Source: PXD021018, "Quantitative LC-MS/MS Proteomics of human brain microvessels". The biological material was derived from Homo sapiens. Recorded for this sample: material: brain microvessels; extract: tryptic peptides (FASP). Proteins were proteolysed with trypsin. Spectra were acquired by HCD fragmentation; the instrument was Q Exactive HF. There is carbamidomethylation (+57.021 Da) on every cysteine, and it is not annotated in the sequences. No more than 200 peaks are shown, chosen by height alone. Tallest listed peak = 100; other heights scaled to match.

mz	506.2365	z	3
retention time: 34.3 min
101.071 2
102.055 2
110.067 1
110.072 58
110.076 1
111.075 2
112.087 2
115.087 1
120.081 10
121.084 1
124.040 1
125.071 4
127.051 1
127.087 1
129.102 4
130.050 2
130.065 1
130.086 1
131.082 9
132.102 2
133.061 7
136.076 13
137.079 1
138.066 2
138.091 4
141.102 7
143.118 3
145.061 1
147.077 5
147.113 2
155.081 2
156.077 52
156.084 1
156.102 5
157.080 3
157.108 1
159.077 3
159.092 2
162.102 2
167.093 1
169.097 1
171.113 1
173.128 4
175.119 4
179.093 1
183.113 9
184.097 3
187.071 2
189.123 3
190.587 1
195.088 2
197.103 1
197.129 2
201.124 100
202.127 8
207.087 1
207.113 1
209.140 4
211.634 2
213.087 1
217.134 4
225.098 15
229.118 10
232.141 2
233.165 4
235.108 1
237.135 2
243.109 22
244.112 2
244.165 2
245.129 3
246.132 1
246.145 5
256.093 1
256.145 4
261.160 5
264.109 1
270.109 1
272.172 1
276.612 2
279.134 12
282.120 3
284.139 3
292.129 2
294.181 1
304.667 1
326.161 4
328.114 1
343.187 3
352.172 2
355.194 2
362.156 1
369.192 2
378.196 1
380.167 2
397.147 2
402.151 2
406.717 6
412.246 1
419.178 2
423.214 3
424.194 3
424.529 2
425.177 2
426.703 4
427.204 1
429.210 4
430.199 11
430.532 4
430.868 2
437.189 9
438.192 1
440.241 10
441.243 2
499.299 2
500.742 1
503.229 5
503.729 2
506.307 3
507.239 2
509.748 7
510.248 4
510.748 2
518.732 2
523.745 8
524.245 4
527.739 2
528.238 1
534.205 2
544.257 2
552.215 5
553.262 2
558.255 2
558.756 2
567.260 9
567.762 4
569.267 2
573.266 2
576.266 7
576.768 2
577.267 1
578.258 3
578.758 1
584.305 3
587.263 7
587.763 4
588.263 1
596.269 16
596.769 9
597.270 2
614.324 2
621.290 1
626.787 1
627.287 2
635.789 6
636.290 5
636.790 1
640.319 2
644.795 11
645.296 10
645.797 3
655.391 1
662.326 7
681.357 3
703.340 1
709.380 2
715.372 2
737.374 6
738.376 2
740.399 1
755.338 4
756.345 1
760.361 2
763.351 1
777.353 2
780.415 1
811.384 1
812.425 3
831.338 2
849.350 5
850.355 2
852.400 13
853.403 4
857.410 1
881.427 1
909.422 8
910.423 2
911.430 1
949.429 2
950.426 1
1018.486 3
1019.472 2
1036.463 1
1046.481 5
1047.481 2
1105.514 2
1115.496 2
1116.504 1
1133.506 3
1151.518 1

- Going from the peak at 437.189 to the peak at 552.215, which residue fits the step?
  The residue mass of aspartate (D) is 115.027, which matches the gap of 115.026.

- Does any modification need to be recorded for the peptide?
  No, none.

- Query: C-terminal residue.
  H, that is, histidine.

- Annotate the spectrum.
  201.124 a2, 110.072 Imm-H, 156.077 y1, 243.109 y2, 596.269 y10 2+, 225.098 y2-H2O, 644.795 y11 2+, 430.199 y11 3+, 645.296 y11 2+ isotope, 229.118 b2, 440.241 internal PWR, 596.769 y10 2+ isotope, 437.189 y4, 202.127 a2 isotope, 587.263 y10-H2O 2+, 141.102 internal PA-CO, 737.374 internal PWRPAE, 635.789 y11-H2O 2+, 636.290 y11-H2O 2+ isotope, 849.350 y8, 552.215 y5, 503.229 y9 2+, 430.532 y11 3+ isotope, 587.763 y10-H2O 2+ isotope, 256.145 internal PW-CO, 284.139 internal PW, 343.187 internal WR, 157.080 y1 isotope, 645.797 y11 2+ 2nd isotope, 282.120 internal GHS, 738.376 internal PWRPAE isotope, 195.088 internal GH, 244.112 y2 isotope, 430.868 y11 3+ 2nd isotope, 380.167 y3, 441.243 internal PWR isotope, 850.355 y8 isotope, 831.338 y8-H2O, 159.092 Imm-W, 138.066 y1-H2O, 102.055 Imm-E, 503.729 y9 2+ isotope, 419.178 y4-H2O, 111.075 Imm-H isotope, 569.267 b10 2+, 397.147 internal DGHS, 534.205 y5-H2O, 276.612 y5 2+, 112.087 Imm-R-NH3, 597.270 y10 2+ 2nd isotope, 425.177 y8 2+, 636.790 y11-H2O 2+ 2nd isotope, 169.097 internal PA, 264.109 internal GHS-H2O, 362.156 y3-H2O, 167.093 internal GH-CO, 588.263 y10-H2O 2+ 2nd isotope, 438.192 y4 isotope, 190.587 y3 2+

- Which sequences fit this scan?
  DLPWRPAEDGHSH
Conf.: 99%